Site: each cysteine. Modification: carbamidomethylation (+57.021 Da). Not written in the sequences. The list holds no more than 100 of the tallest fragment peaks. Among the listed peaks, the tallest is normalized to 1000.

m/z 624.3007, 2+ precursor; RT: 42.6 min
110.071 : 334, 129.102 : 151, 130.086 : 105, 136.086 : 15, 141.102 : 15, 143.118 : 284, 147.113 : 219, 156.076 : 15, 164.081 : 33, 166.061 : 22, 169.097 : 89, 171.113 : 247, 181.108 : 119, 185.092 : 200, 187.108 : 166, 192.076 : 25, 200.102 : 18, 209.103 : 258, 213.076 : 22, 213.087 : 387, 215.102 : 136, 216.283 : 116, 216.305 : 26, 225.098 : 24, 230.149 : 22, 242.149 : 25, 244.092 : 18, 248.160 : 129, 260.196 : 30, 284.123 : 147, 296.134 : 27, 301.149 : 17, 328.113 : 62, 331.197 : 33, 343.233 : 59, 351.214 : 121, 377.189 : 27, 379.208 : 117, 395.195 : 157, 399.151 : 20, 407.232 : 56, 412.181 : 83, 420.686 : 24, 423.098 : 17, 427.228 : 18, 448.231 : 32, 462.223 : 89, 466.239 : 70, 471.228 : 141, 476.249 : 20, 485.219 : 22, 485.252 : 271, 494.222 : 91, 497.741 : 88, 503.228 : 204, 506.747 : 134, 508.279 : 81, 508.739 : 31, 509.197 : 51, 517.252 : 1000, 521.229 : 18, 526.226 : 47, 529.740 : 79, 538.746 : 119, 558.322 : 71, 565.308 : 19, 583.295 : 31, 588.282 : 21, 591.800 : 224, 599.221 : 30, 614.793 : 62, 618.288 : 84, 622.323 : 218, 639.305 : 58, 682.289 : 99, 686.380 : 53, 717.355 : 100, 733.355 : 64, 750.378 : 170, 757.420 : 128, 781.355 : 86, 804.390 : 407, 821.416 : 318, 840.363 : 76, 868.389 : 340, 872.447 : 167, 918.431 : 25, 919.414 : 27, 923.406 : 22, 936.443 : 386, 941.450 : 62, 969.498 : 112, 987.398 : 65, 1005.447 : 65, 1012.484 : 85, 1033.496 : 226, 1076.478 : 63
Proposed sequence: VDPDAQNIM[Oxidation]TK
Reliability: 99%
Molecular formula: C51H86N14O20S; Calculated monoisotopic mass: 1246.5864 Da; Precursor error: +0.4 ppm; Explained intensity: 51%; Cleavages seen: 9 of 10; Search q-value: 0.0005; Observed mass: 1246.587 Da; Residues the ladder does not order: V1-D2
Peak labels: 147.11 [y1]; 248.16 [y2]; 395.20 [y3]; 508.28 [y4]; 622.32 [y5]; 750.38 [y6]; 821.42 [y7]; 936.44 [y8]; 1033.50 [y9]; 517.25 [y9^2]; 215.10 [b2]; 129.10 [y1-18]; 130.09 [y1-17]; 230.15 [y2-18]; 331.20 [y3-64]; 377.19 [y3-18]; 558.32 [y5-64]; 686.38 [y6-64]; 733.36 [y6-17]; 757.42 [y7-64]; 804.39 [y7-17]; 872.45 [y8-64]; 918.43 [y8-18]; 919.41 [y8-17]; 969.50 [y9-64]; 485.25 [y9-64^2]; 508.74 [y9-17^2]; 187.11 [a2]; 284.12 [internal-PDA]; 328.11 [internal-DPD]; 399.15 [internal-DPDA]; 412.18 [internal-PDAQ]; 427.23 [internal-AQNI]; 503.23 [internal-QNIM[Oxidation]]; 526.23 [internal-PDAQN]; 639.31 [internal-PDAQNI]
Apparently also in the isolation window: AVAHSVCDM[Oxidation]IK, 2+, precursor 623.80. Ions: 171.11 [b2]; 242.15 [b3]; 260.20 [y2]; 379.21 [b4]; 407.23 [y3]; 466.24 [b5]; 565.31 [b6]; 682.29 [y5]; 781.36 [y6]; 840.36 [b8]; 868.39 [y7]; 987.40 [b9]; 1005.45 [y8]; 1076.48 [y9]

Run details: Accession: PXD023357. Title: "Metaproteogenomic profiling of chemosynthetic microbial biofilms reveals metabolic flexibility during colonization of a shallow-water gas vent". Sample details: organism: microbial mat metagenome (Epsilon- and Gammaproteobacteria); material: filamentous microbial biofilm; setting: shallow-water marine gas vent, about 3 m depth; extract: total protein, Laemmli buffer and urea, in-gel trypsin digest; method: label-free nanoLC-MS/MS, C18, Q Exactive HF, data-dependent acquisition. Protease used: trypsin.